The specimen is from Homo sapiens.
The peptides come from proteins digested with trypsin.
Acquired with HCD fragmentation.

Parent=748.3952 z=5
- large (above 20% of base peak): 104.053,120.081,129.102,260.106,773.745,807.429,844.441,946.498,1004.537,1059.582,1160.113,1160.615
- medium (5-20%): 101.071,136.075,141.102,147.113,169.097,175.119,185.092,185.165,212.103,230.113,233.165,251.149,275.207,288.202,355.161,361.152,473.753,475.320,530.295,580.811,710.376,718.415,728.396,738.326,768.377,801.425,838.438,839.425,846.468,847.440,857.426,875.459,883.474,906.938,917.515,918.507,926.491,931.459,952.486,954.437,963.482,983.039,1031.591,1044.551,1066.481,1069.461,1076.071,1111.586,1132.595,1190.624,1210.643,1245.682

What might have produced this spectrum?
LVTREEFAIMQTPAGELYDKSIIQSAQQDSIKK
Estimated probability: 99%
Competing matches: none in contention

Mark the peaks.
y1 +K at 147.113, y2 +K at 275.207, y4 +SI at 475.320, y6 +QD at 718.415, y7 +Q at 846.468, y8 +A at 917.515, y9 +S at 1004.537, y10 +Q at 1132.595, y11 +I at 1245.682, y16 2+ at 926.491, y17 2+ +L at 983.039, y19 2+ +GE at 1076.071, y20 2+ +A at 1111.586, y21 2+ +P at 1160.113, y21 3+ at 773.745, y22 2+ +T at 1210.643, y22 3+ at 807.429, b6 at 728.396, b7 +F at 875.459, b8 +A at 946.498, b8 2+ at 473.753, b9 +I at 1059.582, b9 2+ at 530.295, b10 +M at 1190.624, b12 2+ +QT at 710.376, y1-H2O at 129.102, a2 at 185.165, a8 at 918.507, a9 at 1031.591, PA-CO internal at 141.102, PA internal at 169.097, QT-H2O internal at 212.103, QT internal at 230.113, MQ internal at 260.106, PAGE internal at 355.161, MQT internal at 361.152, imm. Q at 101.071, imm. M at 104.053, imm. F at 120.081, imm. Y at 136.075, y21 2+ iso1 at 1160.615

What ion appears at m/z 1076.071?
The ion observed at m/z 1076.071 is y19 2+. It represents the last 19 residues (GELYDKSIIQSAQQDSIKK), charge 2+.

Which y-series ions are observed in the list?
y1, y2, y4, y6, y7, y8, y9, y10, y11, y16, y17, y19, y20, y21 and y22.

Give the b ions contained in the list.
b6, b7, b8, b9, b10 and b12.